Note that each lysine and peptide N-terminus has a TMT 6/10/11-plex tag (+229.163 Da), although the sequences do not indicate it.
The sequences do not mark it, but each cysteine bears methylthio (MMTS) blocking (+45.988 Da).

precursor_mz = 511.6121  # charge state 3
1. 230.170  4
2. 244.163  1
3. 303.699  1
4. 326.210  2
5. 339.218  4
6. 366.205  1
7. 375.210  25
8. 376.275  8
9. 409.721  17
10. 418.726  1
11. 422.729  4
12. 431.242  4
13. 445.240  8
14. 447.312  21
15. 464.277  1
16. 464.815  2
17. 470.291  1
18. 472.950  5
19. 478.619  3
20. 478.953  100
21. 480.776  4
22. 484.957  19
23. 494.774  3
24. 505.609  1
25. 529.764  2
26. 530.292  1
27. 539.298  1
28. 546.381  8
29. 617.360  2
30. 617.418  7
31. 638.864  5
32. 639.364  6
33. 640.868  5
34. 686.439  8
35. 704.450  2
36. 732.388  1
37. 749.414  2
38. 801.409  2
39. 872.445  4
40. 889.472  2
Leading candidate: RTFDS(+79.97)AVAK, near certain
Formula: C59[13C]8H112N15[15N]2O21P
Precursor mass error: -1.3 ppm
Cleavages seen: 6 of 8
From protein: MICOS complex subunit Mic60 (Immt, Q8CAQ8)
Position in protein: 442-450
Protein's organism: Mus musculus
Residues the ladder does not order: R1-T2, F3-D4
Ions assigned:
- 478.953: parent-H3PO4+++
- 375.210: b4++
- 447.312: y2
- 409.721: b5-H3PO4++
- 445.240: b6-H3PO4++
- 686.439: y5-H3PO4
- 546.381: y3
- 376.275: y1
- 617.418: y4
- 230.170: whole tag
- 494.774: b7-H3PO4++
- 889.472: b6-H3PO4
- 617.360: b3-NH3
- 749.414: b4
- 530.292: b8-H3PO4++
- 244.163: b2++
- 732.388: b4-NH3
- 505.609: parent-H2O+++
- 470.291: b2-NH3
- 366.205: b4-H2O++

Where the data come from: This one is from Mus musculus. Experimental condition: strain: C57BL/6J; material: quadriceps muscle; extract: TiO2 phosphopeptide enrichment (acetyl-lysine flow-through); sex: female; mixed groups: young, aged, aged + Corylin, pooled reference. Digestion was done with trypsin. Instrument: Orbitrap Fusion Lumos.